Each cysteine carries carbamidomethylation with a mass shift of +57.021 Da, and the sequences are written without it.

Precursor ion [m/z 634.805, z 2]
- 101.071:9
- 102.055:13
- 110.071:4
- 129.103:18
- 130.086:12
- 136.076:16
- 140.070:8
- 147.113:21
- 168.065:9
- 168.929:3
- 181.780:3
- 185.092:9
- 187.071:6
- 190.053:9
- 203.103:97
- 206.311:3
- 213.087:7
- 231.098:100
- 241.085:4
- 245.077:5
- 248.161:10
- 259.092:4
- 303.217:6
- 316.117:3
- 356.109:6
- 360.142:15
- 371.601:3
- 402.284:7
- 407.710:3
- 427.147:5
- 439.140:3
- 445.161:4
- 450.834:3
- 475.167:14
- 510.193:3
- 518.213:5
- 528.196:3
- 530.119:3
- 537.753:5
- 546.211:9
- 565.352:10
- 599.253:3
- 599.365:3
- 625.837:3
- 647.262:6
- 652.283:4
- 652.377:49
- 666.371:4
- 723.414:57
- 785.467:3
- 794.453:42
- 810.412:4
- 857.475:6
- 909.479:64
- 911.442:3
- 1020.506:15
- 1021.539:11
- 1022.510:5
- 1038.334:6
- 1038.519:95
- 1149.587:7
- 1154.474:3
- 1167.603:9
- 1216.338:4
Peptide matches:
1. TEEDAASYVRK, probable, 90%
Mods: none; Molecular formula: C53H85N15O21; Explained intensity: 78%; Protein match: cAMP-dependent protein kinase type I-alpha regulatory subunit (PRKAR1A, P10644); Position in protein: 106-116; Measured neutral mass: 1267.595 Da; Order not fixed by the main ion series: T1-E2
Marked peaks:
* 147.113 = y1
* 303.217 = y2
* 402.284 = y3
* 565.352 = y4
* 652.377 = y5
* 723.414 = y6
* 794.453 = y7
* 909.479 = y8
* 1038.519 = y9
* 231.098 = b2
* 360.142 = b3
* 475.167 = b4
* 546.211 = b5
* 129.103 = y1-H2O
* 130.086 = y1-NH3
* 1020.506 = y9-H2O
* 213.087 = b2-H2O
* 528.196 = b5-H2O
* 203.103 = a2
* 518.213 = a5
* 187.071 = internal DA
* 245.077 = internal ED
* 259.092 = internal EE
* 316.117 = internal EDA
* 102.055 = immonium E
* 136.076 = immonium Y

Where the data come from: Sample: Homo sapiens. Fragmentation used: HCD.